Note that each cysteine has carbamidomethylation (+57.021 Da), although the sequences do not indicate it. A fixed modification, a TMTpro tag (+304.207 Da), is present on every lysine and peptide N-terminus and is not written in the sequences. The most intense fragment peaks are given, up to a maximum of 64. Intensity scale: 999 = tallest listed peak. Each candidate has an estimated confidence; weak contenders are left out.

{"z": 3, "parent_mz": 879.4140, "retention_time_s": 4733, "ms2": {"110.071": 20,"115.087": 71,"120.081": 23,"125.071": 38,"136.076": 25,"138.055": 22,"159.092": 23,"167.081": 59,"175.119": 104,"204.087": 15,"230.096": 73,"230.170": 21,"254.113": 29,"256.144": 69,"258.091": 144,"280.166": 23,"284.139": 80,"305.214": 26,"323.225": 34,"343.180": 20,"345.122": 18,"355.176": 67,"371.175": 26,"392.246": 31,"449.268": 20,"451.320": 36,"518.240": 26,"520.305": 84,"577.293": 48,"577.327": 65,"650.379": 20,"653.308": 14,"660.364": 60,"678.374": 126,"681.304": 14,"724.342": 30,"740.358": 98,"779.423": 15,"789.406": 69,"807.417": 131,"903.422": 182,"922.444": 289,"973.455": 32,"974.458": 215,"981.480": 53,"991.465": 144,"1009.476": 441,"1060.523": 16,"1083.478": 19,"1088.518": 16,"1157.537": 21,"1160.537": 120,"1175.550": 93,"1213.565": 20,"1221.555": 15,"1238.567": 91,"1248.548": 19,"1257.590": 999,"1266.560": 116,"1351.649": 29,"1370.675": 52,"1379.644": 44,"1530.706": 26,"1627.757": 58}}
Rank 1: SGAGTEDSPCIPWAYYSTVDR
Confidence: 0.99
Competing matches: n/a
Modifications: only the fixed ones
Molecular formula: C109[13C]7H171N27[15N]2O39S
Calculated mass: 2635.2185 Da
Precursor mass error: +0.6 ppm
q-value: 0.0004
Protein: Ceruloplasmin (Cp, P13635)
Position in protein: 859-879
Organism: Rattus norvegicus
Observed mass: 2635.220 Da
Residues the ladder does not order: S17-D20
Interpreted peaks: 136.076 = immonium Y | 159.092 = immonium W | 175.119 = y1 | 230.096 = int PC-CO | 256.144 = int PW-CO | 258.091 = int PC | 284.139 = int PW | 305.214 = whole tag | 345.122 = int SPC | 355.176 = int PWA | 371.175 = int PCI | 392.246 = b1 | 449.268 = b2 | 518.240 = int PWAY | 520.305 = b3 | 577.293 = y5 | 577.327 = b4 | 650.379 = a5 | 660.364 = b5-H2O | 678.374 = b5 | 681.304 = int PWAYY | 740.358 = y6 | 779.423 = a6 | 789.406 = b6-H2O | 807.417 = b6 | 903.422 = y7 | 922.444 = b7 | 974.458 = y8 | 981.480 = a8 | 991.465 = b8-H2O | 1009.476 = b8 | 1088.518 = b9-H2O | 1160.537 = y9 | 1238.567 = a10 | 1248.548 = b10-H2O | 1257.590 = y10 | 1266.560 = b10 | 1351.649 = a11 | 1370.675 = y11 | 1379.644 = b11 | 1530.706 = y12 | 1627.757 = y13

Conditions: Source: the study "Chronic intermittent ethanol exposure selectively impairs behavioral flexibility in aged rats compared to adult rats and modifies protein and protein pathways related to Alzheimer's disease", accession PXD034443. In terms of species, the sample is from Rattus norvegicus. Recorded for this sample: material: hippocampus; time: young adult (8 weeks old at start); tmt mix: ethanol gavage and water gavage rats; fraction: 20. Digestion was done with trypsin. Analysis was carried out on Q Exactive HF.